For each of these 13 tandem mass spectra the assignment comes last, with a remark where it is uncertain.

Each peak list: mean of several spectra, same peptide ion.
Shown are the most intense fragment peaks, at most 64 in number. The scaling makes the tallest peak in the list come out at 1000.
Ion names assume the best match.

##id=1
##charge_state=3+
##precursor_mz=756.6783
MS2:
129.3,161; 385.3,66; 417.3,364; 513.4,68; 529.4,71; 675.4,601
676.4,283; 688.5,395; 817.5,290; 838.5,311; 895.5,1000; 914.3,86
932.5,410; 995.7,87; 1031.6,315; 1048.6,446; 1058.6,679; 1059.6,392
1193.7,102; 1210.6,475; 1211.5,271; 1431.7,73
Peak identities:
417.3 → y3 +LER
688.5 → y6 +DGV
817.5 → y7 +E
932.5 → y8 +D
1210.6 → y10 +YD
675.4 → b6
838.5 → b7 +Y
895.5 → b8 +G
1058.6 → b9 +Y
129.3 → a1
1193.7 → a10 or y10-NH3
676.4 → b6+i
1059.6 → b9+i
1211.5 → y10+i
Proposed sequence: RINAGYYGYYDDEDGVLER
Estimated probability: 0.90

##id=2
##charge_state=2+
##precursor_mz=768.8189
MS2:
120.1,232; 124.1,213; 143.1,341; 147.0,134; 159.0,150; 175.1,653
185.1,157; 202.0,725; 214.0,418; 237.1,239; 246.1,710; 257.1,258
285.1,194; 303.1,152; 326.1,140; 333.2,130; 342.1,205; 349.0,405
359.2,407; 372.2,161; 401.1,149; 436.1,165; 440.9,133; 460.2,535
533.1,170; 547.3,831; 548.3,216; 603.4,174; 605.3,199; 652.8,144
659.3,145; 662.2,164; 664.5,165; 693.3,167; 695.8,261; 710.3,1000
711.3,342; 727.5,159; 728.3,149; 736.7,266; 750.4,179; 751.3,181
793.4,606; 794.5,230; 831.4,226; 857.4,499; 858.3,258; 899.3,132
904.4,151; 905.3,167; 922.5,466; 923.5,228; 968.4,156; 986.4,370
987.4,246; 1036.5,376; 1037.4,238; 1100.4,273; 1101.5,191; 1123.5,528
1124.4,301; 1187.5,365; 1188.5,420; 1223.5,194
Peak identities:
175.1 → y1 +R
246.1 → y2 +A
359.2 → y3 +I
460.2 → y4 +T
547.3 → y5 +S
710.3 → y6 +Y
857.4 → y7 +M[Oxidation]
986.4 → y8 +E
1188.5 → y10 +SN[Deamidated]
202.0 → b3 +SGG
349.0 → b4 +M[Oxidation]
436.1 → b5 +S
342.1 → y3-NH3
693.3 → y6-NH3
968.4 → y8-H2O
533.1 → b6-H2O
662.2 → b7-H2O
548.3 → y5+i
711.3 → y6+i
858.3 → y7+i
987.4 → y8+i
Proposed sequence: SGGM[Oxidation]SN[Deamidated]EM[Oxidation]YSTIAR
Estimated probability: 0.99

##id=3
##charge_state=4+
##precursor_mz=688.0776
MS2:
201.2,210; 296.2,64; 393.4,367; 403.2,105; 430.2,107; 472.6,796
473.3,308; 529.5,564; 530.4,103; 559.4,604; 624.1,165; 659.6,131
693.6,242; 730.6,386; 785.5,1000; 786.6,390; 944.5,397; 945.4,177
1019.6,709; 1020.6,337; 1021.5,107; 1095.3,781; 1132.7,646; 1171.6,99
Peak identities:
559.4 → y5
785.5 → y7 +PE
393.4 → y7(2+)
1019.6 → y9 +FS
1132.7 → y10 +L
1095.3 → y19(2+)
730.6 → y19(3+)
430.2 → b4-H2O
786.6 → y7+i
1020.6 → y9+i
Proposed sequence: SDMNIPEDVHDNHILFSPESPLSR
Estimated probability: 0.90

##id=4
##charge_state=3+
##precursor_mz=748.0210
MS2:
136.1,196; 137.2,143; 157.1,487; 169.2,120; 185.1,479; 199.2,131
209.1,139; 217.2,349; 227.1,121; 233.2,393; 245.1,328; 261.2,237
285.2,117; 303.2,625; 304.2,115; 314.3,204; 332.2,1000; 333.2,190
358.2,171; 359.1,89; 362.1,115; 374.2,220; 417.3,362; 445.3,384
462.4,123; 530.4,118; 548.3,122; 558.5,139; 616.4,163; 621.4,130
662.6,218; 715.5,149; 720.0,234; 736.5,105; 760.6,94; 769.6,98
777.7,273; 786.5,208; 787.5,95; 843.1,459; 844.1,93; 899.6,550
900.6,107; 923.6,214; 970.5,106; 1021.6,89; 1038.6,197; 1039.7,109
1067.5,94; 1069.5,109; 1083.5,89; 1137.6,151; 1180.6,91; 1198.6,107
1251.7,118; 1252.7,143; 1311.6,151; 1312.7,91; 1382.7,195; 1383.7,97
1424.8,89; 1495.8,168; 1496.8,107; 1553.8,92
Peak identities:
303.2 → y2 +HF
374.2 → y3 +A
616.4 → y5 +EL
715.5 → y6 +V
358.2 → y6(2+)
786.5 → y7 +A
923.6 → y8 +H
462.4 → y8(2+)
1038.6 → y9 +D
1137.6 → y10 +V
1252.7 → y11 +D
662.6 → y12(2+) +A
1553.8 → y14 +DD
777.7 → y14(2+)
843.1 → y15(2+) +M
899.6 → y16(2+) +I
185.1 → b2 +SP
332.2 → b3 +F
445.3 → b4 +I
558.5 → b5 +I
970.5 → b18(2+)
285.2 → y2-H2O
314.3 → b3-H2O
157.1 → a2
417.3 → a4
530.4 → a5
720.0 → y13(2+) or b13-H2O(2+)
787.5 → y7+i
1039.7 → y9+i
Proposed sequence: SPFIIMDDADVDHAVELAHF
Estimated probability: 0.99

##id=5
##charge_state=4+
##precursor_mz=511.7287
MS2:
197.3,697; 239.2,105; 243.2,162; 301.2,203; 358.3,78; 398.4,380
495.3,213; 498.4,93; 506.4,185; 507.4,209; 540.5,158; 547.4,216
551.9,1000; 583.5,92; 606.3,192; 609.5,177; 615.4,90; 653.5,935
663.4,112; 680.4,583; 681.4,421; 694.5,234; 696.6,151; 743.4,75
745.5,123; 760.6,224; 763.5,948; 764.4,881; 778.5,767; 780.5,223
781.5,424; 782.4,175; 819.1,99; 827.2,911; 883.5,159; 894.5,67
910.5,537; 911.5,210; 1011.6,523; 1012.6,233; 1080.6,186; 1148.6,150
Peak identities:
547.4 → y4
763.5 → y6 +SE
910.5 → y7 +F
1011.6 → y8 +T
506.4 → y8(2+)
1148.6 → y9 +H
778.5 → y12(2+) +EDY
827.2 → y13(2+) +P
551.9 → y13(3+)
606.3 → y14(3+) +Y
745.5 → y6-H2O
358.3 → b6-H2O(2+)
507.4 → precursor-H2O(4+)
911.5 → y7+i
1012.6 → y8+i
Proposed sequence: VEYPEDYHTFSEEDRK
Estimated probability: 0.99

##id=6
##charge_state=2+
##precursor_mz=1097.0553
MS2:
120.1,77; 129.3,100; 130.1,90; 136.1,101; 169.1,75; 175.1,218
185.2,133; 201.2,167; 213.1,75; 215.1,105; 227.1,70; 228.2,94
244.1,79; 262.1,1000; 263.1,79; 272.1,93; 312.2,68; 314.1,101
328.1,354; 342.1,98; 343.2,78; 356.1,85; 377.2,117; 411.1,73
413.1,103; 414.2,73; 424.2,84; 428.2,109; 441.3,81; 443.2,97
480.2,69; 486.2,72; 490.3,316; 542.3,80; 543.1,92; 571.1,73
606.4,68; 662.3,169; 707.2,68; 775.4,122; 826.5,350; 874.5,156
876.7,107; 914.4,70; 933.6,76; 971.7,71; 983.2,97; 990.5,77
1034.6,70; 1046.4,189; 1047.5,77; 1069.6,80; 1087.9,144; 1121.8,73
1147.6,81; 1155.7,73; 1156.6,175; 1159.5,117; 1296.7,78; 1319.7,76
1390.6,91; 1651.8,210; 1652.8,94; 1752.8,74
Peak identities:
175.1 → y1 +R
262.1 → y2 +S
377.2 → y3 +N[Deamidated]
490.3 → y4 +L
662.3 → y6 +GD
775.4 → y7 +I
874.5 → y8 +V
1046.4 → y10 +GD
1159.5 → y11 +L
1296.7 → y12 +H
1651.8 → y15 +PEE
826.5 → y15(2+)
1752.8 → y16 +T
933.6 → y17(2+) +I
983.2 → y18(2+) +V
328.1 → b3 +VEV
441.3 → b4 +I
542.3 → b5 +T
1034.6 → b9
1147.6 → b10 +L
1319.7 → b12 +GD
244.1 → y2-H2O
424.2 → b4-NH3
201.2 → a2
413.1 → a4
1087.9 → precursor-H2O(2+)
1652.8 → y15+i
Proposed sequence: VEVITPEEHLGDVIGDLN[Deamidated]SR
Estimated probability: 0.99

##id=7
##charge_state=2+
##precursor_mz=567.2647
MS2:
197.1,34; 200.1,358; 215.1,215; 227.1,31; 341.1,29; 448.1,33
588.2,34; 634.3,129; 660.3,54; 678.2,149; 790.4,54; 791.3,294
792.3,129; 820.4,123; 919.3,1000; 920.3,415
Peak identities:
791.3 → y6
919.3 → y8 +GA
215.1 → b2 +TL
588.2 → y5-NH3
197.1 → b2-H2O
792.3 → y6+i
920.3 → y8+i
Proposed sequence: TLGAWDEGER
Estimated probability: 0.60

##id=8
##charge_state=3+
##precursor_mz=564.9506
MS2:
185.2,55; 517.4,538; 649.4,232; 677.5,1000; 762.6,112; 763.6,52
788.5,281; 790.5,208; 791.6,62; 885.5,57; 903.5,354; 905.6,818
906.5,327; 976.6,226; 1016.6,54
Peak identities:
517.4 → y5
788.5 → y8 +AAE
903.5 → y9 +D
1016.6 → y10 +L
677.5 → b5
790.5 → b6 +L
905.6 → b7 +D
976.6 → b8 +A
885.5 → y9-H2O
649.4 → a5
762.6 → a6
791.6 → b6+i
906.5 → b7+i
Proposed sequence: RMELFLDAAEDGGLR
Estimated probability: 0.90

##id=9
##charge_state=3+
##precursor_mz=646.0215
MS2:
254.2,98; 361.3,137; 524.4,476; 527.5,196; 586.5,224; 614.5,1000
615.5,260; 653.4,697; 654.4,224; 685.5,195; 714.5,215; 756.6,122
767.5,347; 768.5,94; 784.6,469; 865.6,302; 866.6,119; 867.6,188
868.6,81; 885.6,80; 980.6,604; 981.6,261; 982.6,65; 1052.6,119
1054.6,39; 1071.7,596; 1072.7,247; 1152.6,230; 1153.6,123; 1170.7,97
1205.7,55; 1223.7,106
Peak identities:
361.3 → y3 +VSR
524.4 → y4 +Y
653.4 → y5 +E
865.6 → y7 +VL
980.6 → y8 +D
1152.6 → y10 +TA
1223.7 → y11 +A
614.5 → b6
784.6 → b8 +VA
885.6 → b9 +T
1071.7 → b11 +AD
1170.7 → b12 +V
1205.7 → y11-H2O
767.5 → b8-NH3
867.6 → b9-H2O
1054.6 → b11-NH3
527.5 → b11-H2O(2+)
685.5 → a7
756.6 → a8
615.5 → b6+i
654.4 → y5+i
768.5 → b8-NH3+i
866.6 → y7+i
868.6 → b9-H2O+i
981.6 → y8+i
1072.7 → b11+i
1153.6 → y10+i
Proposed sequence: RISASVVATADVLEYVSR
Estimated probability: 0.99

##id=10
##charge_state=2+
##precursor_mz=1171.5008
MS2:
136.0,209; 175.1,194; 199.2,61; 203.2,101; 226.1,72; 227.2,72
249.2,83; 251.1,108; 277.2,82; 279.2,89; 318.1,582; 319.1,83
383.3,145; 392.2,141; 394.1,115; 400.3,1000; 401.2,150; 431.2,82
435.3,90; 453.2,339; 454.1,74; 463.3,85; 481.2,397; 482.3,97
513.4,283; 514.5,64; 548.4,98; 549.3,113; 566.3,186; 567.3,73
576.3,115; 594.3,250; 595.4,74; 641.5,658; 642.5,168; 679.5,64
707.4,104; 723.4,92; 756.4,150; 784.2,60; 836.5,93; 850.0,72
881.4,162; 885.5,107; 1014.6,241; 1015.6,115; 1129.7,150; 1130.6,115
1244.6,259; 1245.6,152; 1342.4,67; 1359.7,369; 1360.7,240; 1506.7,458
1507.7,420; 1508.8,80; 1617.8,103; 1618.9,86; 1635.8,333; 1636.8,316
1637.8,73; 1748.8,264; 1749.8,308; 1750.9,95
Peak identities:
400.3 → y3 +PQR
513.4 → y4 +L
641.5 → y6 +GA
756.4 → y7 +D
885.5 → y8 +E
1014.6 → y9 +E
1129.7 → y10 +D
1244.6 → y11 +D
1359.7 → y12 +D
1506.7 → y13 +F
1635.8 → y14 +E
1748.8 → y15 +L
203.2 → b2 +SD
318.1 → b3 +D
481.2 → b4 +Y
594.3 → b5 +I
707.4 → b6 +L
836.5 → b7 +E
383.3 → y3-NH3
463.3 → b4-H2O
576.3 → b5-H2O
453.2 → a4
566.3 → a5
679.5 → a6
175.1 → y1 or a2
136.0 → imm. Y
401.2 → y3+i
482.3 → b4+i
514.5 → y4+i
595.4 → b5+i
642.5 → y6+i
1015.6 → y9+i
1130.6 → y10+i
1245.6 → y11+i
1360.7 → y12+i
1507.7 → y13+i
1636.8 → y14+i
1749.8 → y15+i
Proposed sequence: SDDYILEFDDDEEDGALPQR
Estimated probability: 0.99

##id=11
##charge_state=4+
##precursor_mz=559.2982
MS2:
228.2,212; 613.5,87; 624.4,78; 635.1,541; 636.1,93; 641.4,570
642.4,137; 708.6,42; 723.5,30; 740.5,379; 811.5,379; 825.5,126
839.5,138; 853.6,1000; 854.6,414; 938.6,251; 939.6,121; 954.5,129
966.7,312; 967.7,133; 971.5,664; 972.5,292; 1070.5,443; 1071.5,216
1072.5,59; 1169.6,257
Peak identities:
811.5 → y8
971.5 → y9 +C[Carbamidomethyl]
1070.5 → y10 +V
1169.6 → y11 +V
635.1 → y12(2+) +V
853.6 → b7
966.7 → b8 +L
954.5 → y9-NH3
825.5 → a7
938.6 → a8
967.7 → b8+i
972.5 → y9+i
1071.5 → y10+i
Proposed sequence: RLQELVNLVVVC[Carbamidomethyl]GDHGNPSK
Estimated probability: 0.90

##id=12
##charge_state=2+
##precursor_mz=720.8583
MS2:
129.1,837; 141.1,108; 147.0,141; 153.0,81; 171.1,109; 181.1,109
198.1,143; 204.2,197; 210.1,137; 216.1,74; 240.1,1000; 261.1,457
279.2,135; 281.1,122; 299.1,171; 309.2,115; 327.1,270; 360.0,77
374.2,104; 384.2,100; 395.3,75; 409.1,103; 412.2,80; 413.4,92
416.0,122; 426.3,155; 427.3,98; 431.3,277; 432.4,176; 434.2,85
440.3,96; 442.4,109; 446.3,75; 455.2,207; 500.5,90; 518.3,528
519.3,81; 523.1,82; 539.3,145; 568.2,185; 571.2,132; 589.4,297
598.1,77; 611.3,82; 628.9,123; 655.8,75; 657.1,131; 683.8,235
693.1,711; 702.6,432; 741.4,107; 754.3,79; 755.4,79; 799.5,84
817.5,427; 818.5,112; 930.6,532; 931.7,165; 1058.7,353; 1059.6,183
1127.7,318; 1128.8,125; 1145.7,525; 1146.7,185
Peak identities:
147.0 → y1 +K
204.2 → y2 +G
261.1 → y3 +G
374.2 → y4 +L
431.3 → y5 +G
518.3 → y6 +S
589.4 → y7 +A
702.6 → y8 +L
817.5 → y9 +D
930.6 → y10 +L
1058.7 → y12 +GA
1145.7 → y13 +S
440.3 → b4
129.1 → y1-H2O
799.5 → y9-H2O
198.1 → b2-H3PO4
279.2 → b2-NH3
754.3 → b8-H3PO4
412.2 → a4
519.3 → y6+i
818.5 → y9+i
931.7 → y10+i
1059.6 → y12+i
1146.7 → y13+i
Proposed sequence: S[Phospho]KSGALDLASGLGGK
Estimated probability: 0.95

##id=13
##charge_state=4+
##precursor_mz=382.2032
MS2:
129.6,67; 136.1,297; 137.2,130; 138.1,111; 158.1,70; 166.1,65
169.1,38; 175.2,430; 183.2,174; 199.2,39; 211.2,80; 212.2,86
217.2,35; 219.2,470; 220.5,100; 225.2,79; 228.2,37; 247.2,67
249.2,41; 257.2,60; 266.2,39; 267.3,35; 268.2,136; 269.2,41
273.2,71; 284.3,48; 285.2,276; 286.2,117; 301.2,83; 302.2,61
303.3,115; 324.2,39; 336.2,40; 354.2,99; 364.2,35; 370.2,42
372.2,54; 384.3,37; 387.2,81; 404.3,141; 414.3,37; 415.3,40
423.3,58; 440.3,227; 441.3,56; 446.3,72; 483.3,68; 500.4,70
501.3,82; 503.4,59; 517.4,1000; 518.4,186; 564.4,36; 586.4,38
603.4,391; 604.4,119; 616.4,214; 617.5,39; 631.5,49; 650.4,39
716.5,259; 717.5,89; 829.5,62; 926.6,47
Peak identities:
175.2 → y1 +R
303.3 → y2 +Q
440.3 → y3 +H
603.4 → y4 +Y
716.5 → y5 +I
829.5 → y6 +I
415.3 → y6(2+)
926.6 → y7 +P
247.2 → b2 +VF
384.3 → b3 +H
158.1 → y1-NH3
285.2 → y2-H2O
423.3 → y3-NH3
586.4 → y4-NH3
219.2 → a2
136.1 → imm. Y
441.3 → y3+i
604.4 → y4+i
717.5 → y5+i
Proposed sequence: VFHSEPIIYHQR
Estimated probability: 0.99

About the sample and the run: The sample material stems from Zea mays. The data were collected using HCD fragmentation. MS2 resolution: low (0.5 m/z tolerance).